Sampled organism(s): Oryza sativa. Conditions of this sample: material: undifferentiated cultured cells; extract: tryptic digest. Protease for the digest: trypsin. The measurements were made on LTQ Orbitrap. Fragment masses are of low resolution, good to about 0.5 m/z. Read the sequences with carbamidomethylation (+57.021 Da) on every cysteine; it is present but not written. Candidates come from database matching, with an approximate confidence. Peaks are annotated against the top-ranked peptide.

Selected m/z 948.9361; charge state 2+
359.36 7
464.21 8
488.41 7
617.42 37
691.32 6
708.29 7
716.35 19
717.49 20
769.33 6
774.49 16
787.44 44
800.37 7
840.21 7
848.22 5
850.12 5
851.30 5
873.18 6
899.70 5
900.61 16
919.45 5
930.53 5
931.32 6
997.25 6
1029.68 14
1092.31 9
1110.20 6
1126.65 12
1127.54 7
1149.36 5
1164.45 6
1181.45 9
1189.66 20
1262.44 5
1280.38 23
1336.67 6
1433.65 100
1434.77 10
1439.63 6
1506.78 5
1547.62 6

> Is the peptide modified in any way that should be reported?
Modifications to report: none.

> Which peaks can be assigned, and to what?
{"y3": 359.36, "b4": 464.21, "y4": 488.41, "y5": 617.42, "b6-NH3": 691.32, "b6": 708.29, "y6": 716.35, "y12(2+)": 717.49, "y7-H2O": 769.33, "y13(2+)": 774.49, "y7": 787.44, "b7-H2O": 850.12, "b7-NH3": 851.30, "y8": 900.61, "b8": 997.25, "y9": 1029.68, "b9-H2O": 1092.31, "b10-NH3": 1164.45, "b10": 1181.45, "y10": 1189.66, "b11-H2O": 1262.44, "b11": 1280.38, "y11": 1336.67, "y12": 1433.65, "y12 isotope": 1434.77, "y13": 1547.62}

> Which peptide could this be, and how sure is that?
MSMNPFCEIAVEEALR
Confidence: 99%
Other contenders: -

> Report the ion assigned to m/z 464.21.
m/z 464.21, ion b4, the first 4 residues (MSMN), charge 1+.